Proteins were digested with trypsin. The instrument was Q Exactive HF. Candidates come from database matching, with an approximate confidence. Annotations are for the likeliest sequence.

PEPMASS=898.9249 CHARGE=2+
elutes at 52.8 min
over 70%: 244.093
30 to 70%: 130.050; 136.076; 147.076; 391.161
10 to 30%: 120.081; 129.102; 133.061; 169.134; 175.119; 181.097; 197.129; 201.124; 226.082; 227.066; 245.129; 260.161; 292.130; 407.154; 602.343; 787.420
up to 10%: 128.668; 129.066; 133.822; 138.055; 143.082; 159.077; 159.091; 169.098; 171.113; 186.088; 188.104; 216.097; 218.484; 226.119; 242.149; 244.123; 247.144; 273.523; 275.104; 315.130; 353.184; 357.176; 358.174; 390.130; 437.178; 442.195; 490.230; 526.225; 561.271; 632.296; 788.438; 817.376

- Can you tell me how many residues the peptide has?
  Residue count: 17.

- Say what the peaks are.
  [(244.093, "b2"), (147.076, "y1"), (391.161, "b3"), (136.076, "imm Y"), (130.050, "y1-NH3"), (407.154, "YQD internal"), (120.081, "imm F"), (292.130, "YQ internal"), (260.161, "y2"), (201.124, "TV internal"), (226.082, "b2-H2O"), (227.066, "b2-NH3"), (216.097, "a2"), (357.176, "y3-H2O"), (143.082, "AA internal"), (561.271, "b5"), (129.066, "y1-H2O"), (817.376, "b8"), (186.088, "AN internal"), (247.144, "FV internal"), (242.149, "y2-H2O"), (490.230, "b4"), (159.077, "GT internal"), (171.113, "VA internal")]

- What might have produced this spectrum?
  DQFVAANAGGTVYQDLQ, probability 99%

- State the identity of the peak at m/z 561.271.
  mz=561.271; ion=b5; description=the first 5 residues (DQFVA), charge 1+

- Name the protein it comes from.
  Cell wall mannoprotein 1 (ALT_4931, A0AAN4TAP6, Aspergillus lentulus), residues 112 to 128; number of other genes with the same peptide: 2.

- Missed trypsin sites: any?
  Zero.